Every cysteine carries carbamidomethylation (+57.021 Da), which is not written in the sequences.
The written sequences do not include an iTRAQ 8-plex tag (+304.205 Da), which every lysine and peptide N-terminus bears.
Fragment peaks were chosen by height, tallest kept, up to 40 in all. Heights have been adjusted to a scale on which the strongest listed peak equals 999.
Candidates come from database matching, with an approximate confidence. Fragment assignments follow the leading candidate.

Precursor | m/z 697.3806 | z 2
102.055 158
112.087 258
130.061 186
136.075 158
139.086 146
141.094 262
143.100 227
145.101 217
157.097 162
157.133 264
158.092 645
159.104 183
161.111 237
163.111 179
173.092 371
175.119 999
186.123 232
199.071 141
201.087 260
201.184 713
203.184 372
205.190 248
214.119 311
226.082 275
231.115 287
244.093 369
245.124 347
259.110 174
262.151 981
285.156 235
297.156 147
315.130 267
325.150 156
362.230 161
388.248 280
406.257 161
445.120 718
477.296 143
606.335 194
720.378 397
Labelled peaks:
102.06	immonium E
112.09	immonium R-NH3
158.09	y1-NH3
175.12	y1
245.12	y2-NH3
262.15	y2
285.16	int. NVA
315.13	int. AEN
406.26	b1
477.30	b2
606.34	b3
720.38	b4
Putative peptide: TAENVAIESR - 99%
Explained intensity: 39% | Backbone bonds with an ion: 6 of 9 | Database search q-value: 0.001 | Source protein: SH3 and multiple ankyrin repeat domains protein 2 (Shank2, Q9QX74) | Precursor neutral mass: 1392.747 Da | Residues the ladder does not order: V5-E8

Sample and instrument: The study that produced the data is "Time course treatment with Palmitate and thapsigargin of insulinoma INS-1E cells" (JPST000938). The sample material stems from Rattus rattus. Recorded for this sample: material: INS-1E insulinoma cells; strain: INS-1E. The proteins were cleaved with trypsin. The fragmentation method was HCD, and the measurements were made on LTQ Orbitrap Velos.